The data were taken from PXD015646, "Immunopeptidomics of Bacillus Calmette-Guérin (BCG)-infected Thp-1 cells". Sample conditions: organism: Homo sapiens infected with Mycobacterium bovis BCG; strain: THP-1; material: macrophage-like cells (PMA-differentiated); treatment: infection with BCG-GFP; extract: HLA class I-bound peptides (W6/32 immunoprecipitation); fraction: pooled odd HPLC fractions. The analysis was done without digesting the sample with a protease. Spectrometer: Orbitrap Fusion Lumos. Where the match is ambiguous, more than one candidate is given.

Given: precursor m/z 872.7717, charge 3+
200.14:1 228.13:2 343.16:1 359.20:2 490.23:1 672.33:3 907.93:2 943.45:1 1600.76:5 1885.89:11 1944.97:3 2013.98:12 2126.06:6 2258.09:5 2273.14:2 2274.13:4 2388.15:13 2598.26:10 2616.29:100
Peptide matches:
* NLDFLKAVDTNRASVGQDSPEPRS [90%]
Modifications: none
Monoisotopic mass: 2615.2940 Da
Mass error: -0.3 ppm
Matched intensity: 83%
Bonds covered: 9 of 23
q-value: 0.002
Protein: Plexin domain-containing protein 2 (PLXDC2, Q6UX71)
Observed mass: 2615.293 Da
Ions assigned:
200.14 1 a2
228.13 2 b2
343.16 1 b3
359.20 2 y3
490.23 1 b4
672.33 3 y6
907.93 2 y17^2+
943.45 1 y18^2+
1600.76 5 y15
1885.89 11 y18
1944.97 3 b18
2013.98 12 y19
2126.06 6 n/a
2258.09 5 b21
2273.14 2 n/a
2274.13 4 y21
2388.15 13 n/a
2598.26 10 n/a
2616.29 100 p